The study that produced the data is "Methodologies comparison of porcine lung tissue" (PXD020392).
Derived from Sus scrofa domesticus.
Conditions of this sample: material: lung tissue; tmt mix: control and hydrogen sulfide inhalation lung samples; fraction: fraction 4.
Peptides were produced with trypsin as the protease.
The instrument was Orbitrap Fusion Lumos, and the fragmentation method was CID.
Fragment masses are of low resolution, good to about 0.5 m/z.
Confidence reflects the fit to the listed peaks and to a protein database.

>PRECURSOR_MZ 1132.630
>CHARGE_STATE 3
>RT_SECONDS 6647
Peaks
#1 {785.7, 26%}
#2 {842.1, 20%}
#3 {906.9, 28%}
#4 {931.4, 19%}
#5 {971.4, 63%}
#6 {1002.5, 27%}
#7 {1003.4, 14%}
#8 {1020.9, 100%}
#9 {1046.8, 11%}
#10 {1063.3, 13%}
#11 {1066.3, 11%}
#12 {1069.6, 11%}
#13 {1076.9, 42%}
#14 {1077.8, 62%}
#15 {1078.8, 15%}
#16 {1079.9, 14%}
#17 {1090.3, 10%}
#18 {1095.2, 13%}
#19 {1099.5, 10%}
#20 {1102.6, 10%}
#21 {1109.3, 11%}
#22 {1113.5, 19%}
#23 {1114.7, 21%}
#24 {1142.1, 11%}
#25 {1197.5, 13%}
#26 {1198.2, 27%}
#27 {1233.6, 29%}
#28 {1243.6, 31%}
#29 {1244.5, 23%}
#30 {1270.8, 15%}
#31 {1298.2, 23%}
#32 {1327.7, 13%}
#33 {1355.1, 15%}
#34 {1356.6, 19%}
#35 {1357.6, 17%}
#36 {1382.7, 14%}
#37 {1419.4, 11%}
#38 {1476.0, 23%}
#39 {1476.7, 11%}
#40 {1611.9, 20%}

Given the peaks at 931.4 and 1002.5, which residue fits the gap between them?
Gap of 71.1 observed, consistent with residue mass 71.0 for alanine (A).

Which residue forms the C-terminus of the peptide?
R = arginine.

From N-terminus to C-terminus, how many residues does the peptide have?
It has 26 residues.

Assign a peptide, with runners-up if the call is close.
1. (+229.16)-K(+229.16)LEEQLQGGQIEEVILQAENELSLAR (99%)

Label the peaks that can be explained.
b10++ 785.7, b11++ 842.1, y8 931.4, b13++ 971.4, y9 1002.5, y9 13C 1003.4, b14++ 1020.9, b5-NH3 1069.6, b15++ 1076.9, y20++ 1099.5, y10-NH3 1113.5, b17++ 1197.5, b18++ 1233.6, y11 1243.6, y11 13C 1244.5, b19++ 1298.2, b7 1327.7, b20++ 1355.1, y12 1356.6, y12 13C 1357.6, b21++ 1419.4, b22++ 1476.0

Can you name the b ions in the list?
b7, b10, b11, b13, b14, b15, b17, b18, b19, b20, b21 and b22.

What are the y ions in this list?
y8, y9, y11, y12 and y20.

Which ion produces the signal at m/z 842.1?
The peak at m/z 842.1 belongs to b11++, i.e. the first 11 residues (KLEEQLQGGQI), charge 2+.

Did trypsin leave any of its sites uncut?
1 in total, after K1.